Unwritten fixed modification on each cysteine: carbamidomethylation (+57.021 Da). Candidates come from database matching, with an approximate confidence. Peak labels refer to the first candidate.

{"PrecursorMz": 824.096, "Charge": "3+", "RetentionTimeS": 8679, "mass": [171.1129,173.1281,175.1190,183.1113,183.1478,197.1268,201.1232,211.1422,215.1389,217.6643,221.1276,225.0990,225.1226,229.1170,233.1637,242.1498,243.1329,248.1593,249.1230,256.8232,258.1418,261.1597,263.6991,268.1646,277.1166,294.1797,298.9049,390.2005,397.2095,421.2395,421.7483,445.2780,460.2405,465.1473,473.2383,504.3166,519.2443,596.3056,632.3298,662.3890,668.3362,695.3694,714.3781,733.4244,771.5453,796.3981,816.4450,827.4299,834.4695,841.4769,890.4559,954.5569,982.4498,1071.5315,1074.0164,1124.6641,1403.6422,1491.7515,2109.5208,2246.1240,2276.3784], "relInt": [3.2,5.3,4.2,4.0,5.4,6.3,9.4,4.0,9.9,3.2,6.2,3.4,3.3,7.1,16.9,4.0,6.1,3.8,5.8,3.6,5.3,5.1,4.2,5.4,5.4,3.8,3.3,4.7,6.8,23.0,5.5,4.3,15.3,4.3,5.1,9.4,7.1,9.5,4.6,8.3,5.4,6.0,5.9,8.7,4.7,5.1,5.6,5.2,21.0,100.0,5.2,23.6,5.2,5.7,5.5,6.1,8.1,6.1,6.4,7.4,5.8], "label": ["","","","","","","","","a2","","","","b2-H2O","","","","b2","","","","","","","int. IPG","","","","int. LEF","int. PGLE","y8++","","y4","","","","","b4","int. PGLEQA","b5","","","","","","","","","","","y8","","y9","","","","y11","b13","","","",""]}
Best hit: ELEFIVGEGDEQGIIPGLEQAVK
How sure: 90%
Modifications: none
Molecular formula: C110H176N26O38
Intensity explained: 44%
Protein match: peptidylprolyl isomerase (MEDL_23279, A0A8S3RIT4)
Neutral mass: 2469.266 Da

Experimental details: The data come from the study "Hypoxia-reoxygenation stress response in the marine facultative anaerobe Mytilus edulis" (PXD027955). In terms of species, the sample is from Mytilus edulis. Recorded for this sample: material: digestive gland mitochondria; extract: phosphoprotein enrichment; treatment: hypoxia-reoxygenation (10 min anoxia, 15 min reoxygenation). enzyme=trypsin. The instrument in this experiment was Q Exactive.